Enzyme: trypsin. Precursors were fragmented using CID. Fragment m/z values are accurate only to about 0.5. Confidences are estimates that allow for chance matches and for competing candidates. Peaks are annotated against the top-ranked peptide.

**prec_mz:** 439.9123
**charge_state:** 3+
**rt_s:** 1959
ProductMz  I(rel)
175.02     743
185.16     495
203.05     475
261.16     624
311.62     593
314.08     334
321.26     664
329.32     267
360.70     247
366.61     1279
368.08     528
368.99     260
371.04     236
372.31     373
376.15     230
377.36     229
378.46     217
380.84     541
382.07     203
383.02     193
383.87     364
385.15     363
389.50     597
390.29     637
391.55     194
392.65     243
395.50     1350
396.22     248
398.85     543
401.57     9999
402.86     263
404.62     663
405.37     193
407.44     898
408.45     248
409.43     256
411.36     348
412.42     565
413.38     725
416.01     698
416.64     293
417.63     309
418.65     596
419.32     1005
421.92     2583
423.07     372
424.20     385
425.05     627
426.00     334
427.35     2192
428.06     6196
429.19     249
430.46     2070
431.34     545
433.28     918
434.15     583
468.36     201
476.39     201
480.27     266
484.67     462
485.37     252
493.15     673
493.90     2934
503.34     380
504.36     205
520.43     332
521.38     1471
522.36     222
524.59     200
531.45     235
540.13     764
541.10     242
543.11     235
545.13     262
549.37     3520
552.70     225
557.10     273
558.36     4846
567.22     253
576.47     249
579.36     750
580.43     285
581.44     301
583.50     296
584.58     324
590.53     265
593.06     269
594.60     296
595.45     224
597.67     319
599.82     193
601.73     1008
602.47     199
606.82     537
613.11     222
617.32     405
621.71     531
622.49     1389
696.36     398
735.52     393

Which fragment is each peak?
{"y2": 321.26, "y4": 521.38, "y5": 622.49, "y6": 735.52, "y8++": 493.90, "y9++": 558.36, "y10++": 601.73, "y10+++": 401.57, "b2": 203.05, "b6": 696.36, "y7-H2O++": 427.35, "y9-H2O++": 549.37, "y4 13C": 522.36}

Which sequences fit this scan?
#1 DSEDK[+8.0142]LTSIK[+8.0142]R[+10.0083] (firm)

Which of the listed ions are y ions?
y2, y4, y5, y6, y8, y9 and y10.